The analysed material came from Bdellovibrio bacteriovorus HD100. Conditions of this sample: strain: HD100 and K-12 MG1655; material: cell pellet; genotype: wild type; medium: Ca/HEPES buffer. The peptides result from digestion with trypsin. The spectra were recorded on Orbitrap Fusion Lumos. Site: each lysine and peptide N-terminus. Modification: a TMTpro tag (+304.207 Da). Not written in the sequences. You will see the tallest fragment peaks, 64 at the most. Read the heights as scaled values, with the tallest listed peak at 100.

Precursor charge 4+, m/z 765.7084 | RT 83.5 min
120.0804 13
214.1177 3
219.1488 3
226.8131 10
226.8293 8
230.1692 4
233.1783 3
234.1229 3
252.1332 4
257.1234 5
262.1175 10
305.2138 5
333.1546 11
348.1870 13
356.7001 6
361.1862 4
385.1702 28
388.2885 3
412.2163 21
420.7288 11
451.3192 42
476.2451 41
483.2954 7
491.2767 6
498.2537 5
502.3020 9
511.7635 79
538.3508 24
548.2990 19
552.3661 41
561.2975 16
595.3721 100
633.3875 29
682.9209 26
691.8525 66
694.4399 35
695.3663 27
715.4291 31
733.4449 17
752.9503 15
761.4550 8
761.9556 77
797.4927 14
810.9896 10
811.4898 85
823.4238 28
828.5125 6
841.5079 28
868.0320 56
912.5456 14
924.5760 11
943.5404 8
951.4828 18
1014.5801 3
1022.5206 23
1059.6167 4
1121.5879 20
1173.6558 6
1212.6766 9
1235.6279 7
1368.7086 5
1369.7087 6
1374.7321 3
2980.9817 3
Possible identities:
  KLAQSEVTGVLLPTADLYTK, 0.99
Modifications: only the fixed ones
Precursor error: -1.8 ppm
Matched intensity: 40%
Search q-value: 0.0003
Order taken from the database: K1-E6, P13-T14
Peak annotations: 305.2138 = whole tag | 385.1702 = internal PTAD | 451.3192 = y1 | 498.2537 = internal PTADL | 552.3661 = y2 | 633.3875 = b6(2+) | 682.9209 = b7(2+) | 715.4291 = y3 | 733.4449 = b8(2+) | 752.9503 = b9-H2O(2+) | 761.4550 = prec-NH3(4+) | 761.9556 = b9(2+) | 811.4898 = b10(2+) | 828.5125 = y4 | 868.0320 = b11(2+) | 924.5760 = b12(2+) | 943.5404 = y5 | 1014.5801 = y6 | 1212.6766 = y8